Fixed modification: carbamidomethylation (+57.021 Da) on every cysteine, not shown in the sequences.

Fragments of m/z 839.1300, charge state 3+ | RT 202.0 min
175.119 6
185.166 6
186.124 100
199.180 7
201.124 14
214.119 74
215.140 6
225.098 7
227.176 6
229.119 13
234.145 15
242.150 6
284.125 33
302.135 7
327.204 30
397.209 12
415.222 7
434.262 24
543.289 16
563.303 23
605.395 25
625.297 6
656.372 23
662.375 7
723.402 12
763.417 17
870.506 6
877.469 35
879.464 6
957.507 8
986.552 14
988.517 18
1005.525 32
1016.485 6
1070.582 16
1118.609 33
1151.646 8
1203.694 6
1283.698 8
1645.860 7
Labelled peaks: 234.145 [y(2)+ +SK], 434.262 [y(4)+ +SL], 563.303 [y(5)+ +E], 662.375 [y(6)+ +V], 763.417 [y(7)+ +T], 1151.646 [y(22)++], 214.119 [b(2)+ +NV], 327.204 [b(3)+ +I], 1283.698 [b(13)+], 879.464 [y(17)-NH3++], 723.402 [b(7)-H2O+], 186.124 [a(2)+], 199.180 [IL-CO internal], 201.124 [TV internal], 215.140 [TI internal], 227.176 [IL internal], 229.119 [VE internal], 242.150 [LQ internal], 284.125 [AET-H2O internal], 302.135 [AET internal], 415.222 [IAET internal]
Possible identities:
1. NVIAETIKGQTGAILQDTVESLSK [90%]
Modified residues: none
Molecular formula: C108H187N29O39
Precursor mass error: +5.6 ppm
Protein match: Bcl-2-like protein 15 (BCL2L15, Q5TBC7)
Taxon: Homo sapiens
Precursor neutral mass: 2514.368 Da
Order taken from the database: N1-V2, A4-A13, I14-D17, S21-L22, S23-K24

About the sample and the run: The biological material was derived from Homo sapiens. Recorded for this sample: material: colon mucosa biopsy (sigmoid); clinical group: ulcerative colitis (non-inflamed tissue); method: nanoLC C18, Q Exactive Plus, positive DDA, label-free. The peptides result from digestion with trypsin. Fragmentation: HCD.